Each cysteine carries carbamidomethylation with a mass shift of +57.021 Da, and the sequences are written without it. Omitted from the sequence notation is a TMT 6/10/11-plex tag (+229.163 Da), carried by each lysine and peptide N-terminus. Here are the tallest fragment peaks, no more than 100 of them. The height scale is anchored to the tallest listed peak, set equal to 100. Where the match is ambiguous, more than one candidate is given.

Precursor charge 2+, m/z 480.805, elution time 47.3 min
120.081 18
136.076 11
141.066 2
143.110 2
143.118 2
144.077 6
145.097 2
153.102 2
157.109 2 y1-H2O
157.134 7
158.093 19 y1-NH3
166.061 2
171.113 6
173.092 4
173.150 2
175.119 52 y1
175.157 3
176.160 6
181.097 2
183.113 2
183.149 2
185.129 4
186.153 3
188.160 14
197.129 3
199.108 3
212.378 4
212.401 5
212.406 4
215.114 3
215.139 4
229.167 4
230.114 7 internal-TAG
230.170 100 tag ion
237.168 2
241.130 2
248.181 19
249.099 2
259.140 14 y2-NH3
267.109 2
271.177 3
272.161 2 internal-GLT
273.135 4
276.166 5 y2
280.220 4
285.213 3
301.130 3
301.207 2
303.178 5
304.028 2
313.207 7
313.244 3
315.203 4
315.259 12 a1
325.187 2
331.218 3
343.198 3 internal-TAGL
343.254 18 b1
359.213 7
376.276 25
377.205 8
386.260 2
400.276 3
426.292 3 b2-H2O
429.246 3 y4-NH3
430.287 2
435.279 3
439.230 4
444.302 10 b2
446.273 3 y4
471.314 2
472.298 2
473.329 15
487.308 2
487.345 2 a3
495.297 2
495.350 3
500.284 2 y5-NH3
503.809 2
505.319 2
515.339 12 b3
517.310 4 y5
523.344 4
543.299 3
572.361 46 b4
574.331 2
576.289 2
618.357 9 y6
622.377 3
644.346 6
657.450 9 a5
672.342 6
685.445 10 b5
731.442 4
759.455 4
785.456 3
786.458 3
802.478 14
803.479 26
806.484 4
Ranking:
1. LTAGLTR (99%)
PTMs: only the fixed ones
Monoisotopic mass: 959.5967 Da
Bond coverage: 6 of 6
Protein match: Fibronectin (Fn1, P11276)
Location: 1028-1034
Species: Mus musculus
Precursor neutral mass: 959.595 Da

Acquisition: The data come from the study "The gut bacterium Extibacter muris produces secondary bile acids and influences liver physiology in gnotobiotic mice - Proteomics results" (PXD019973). Derived from Mus musculus. Sample details: material: liver. Protein digestion was performed with trypsin. Instrument for these spectra: Q Exactive HF.